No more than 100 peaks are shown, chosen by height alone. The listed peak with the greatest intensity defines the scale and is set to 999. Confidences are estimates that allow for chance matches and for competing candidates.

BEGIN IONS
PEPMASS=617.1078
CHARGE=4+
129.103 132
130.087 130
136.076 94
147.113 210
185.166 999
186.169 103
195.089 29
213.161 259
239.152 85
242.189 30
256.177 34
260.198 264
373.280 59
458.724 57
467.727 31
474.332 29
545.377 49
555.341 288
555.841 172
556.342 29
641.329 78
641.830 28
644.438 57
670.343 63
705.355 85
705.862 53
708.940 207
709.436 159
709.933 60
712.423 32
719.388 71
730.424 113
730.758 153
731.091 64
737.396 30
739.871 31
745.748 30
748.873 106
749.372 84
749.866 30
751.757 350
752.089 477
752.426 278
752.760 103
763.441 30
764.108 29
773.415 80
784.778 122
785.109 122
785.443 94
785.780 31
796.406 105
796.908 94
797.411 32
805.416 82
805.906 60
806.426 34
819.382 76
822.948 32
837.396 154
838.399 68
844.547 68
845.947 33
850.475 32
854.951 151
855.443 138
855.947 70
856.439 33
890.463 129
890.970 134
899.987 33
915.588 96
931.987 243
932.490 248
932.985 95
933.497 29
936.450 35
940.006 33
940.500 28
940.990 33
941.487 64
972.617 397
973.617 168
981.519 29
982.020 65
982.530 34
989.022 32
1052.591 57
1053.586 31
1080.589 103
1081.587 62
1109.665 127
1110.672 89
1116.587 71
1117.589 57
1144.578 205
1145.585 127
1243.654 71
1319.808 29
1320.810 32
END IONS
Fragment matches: 129.103 (y1-H2O), 130.087 (y1-NH3), 136.076 (imm(Y)), 147.113 (y1), 185.166 (a2), 186.169 (a2 iso1), 195.089 (HG internal), 213.161 (b2), 242.189 (y2-H2O), 256.177 (VR internal), 260.198 (y2), 373.280 (y3), 474.332 (y4), 545.377 (y5), 555.341 (y11++), 555.841 (y11++ iso1), 556.342 (y11++ iso2), 644.438 (y6), 708.940 (y14++), 709.436 (y14++ iso1), 709.933 (y14++ iso2), 712.423 (b6), 751.757 (y21+++), 752.089 (y21+++ iso1), 752.426 (y21+++ iso2), 752.760 (y21+++ iso3), 784.778 (y22+++), 785.109 (y22+++ iso1), 785.443 (y22+++ iso2), 785.780 (y22+++ iso3), 844.547 (y8), 845.947 (b16-H2O++), 854.951 (b16++), 915.588 (y9), 972.617 (y10), 973.617 (y10 iso1), 1109.665 (y11), 1110.672 (y11 iso1), 1243.654 (b11), 1319.808 (y13), 1320.810 (y13 iso1)
First choice: LVVRPM(ox)YSSPPIHGASIVATILK
Estimated probability: 0.99
Modifications: oxidation on M6; Chemical formula: C113H189N29O30S; Mass error: +5.9 ppm; Explained intensity: 59%; Backbone bonds with an ion: 17 of 22; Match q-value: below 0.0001; Measured neutral mass: 2464.402 Da

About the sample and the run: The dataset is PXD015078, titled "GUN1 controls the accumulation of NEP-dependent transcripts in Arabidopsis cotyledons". Sample origin: Arabidopsis thaliana. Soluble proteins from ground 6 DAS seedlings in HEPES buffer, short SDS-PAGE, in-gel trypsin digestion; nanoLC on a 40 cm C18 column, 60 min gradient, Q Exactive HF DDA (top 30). Recorded for this sample: strain: Col-0; genotype: wild type; material: seedlings (cotyledons); treatment: lincomycin; time: 6 days after sowing; extract: soluble protein fraction. Enzyme used for proteolysis: trypsin.